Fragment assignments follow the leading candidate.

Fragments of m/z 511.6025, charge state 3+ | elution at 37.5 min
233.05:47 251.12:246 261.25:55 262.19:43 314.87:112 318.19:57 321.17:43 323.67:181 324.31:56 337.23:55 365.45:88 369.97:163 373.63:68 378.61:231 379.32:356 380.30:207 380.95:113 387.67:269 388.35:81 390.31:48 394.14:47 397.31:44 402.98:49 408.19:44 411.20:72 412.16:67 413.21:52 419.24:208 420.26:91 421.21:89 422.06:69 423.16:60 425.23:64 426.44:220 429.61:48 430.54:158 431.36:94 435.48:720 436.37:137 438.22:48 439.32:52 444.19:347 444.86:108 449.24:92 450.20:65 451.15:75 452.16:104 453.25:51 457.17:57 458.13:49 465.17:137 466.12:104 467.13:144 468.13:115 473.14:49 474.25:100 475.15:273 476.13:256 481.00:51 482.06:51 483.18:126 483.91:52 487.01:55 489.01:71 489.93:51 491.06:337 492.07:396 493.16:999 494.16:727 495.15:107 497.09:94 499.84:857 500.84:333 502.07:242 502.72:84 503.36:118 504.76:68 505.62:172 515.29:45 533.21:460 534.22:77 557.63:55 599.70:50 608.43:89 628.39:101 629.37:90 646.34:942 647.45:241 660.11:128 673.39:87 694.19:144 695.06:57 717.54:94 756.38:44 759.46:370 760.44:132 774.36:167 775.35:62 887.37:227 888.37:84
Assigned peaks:
  261.25 y2
  318.19 y3
  419.24 y4
  533.21 y5
  646.34 y6
  323.67 y6(2+)
  759.46 y7
  660.11 y12(2+)
  717.54 y13(2+)
  673.39 b6
  774.36 b7
  387.67 b7(2+)
  887.37 b8
  444.19 b8(2+)
  608.43 b11(2+)
  515.29 y5-H2O
  756.38 b7-H2O
  505.62 parent-H2O(3+)
  534.22 y5 iso1
  647.45 y6 iso1
  760.44 y7 iso1
  775.35 b7 iso1
  888.37 b8 iso1
Leading candidate: VDKDNTTIINTGNK
Confidence: near certain, 99%
Mods: none; Theoretical neutral mass: 1531.7842 Da; Explained intensity: 29%; Bonds covered: 9 of 13; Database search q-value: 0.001; Order taken from the database: K3-T6, N13-K14

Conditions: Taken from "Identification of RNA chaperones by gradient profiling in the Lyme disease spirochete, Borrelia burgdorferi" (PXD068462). Material from Borreliella burgdorferi was analysed. Sample details: run type: fraction series; strain: B31-5A4; material: cell lysate; medium: BSK-II medium; extract: glycerol gradient 10-40% fraction; fraction: fraction 5. Protease used: trypsin. Fragmentation was carried out by CID, with LTQ Orbitrap Velos as the instrument. Fragments were measured at unit resolution, so match them within 0.5 m/z.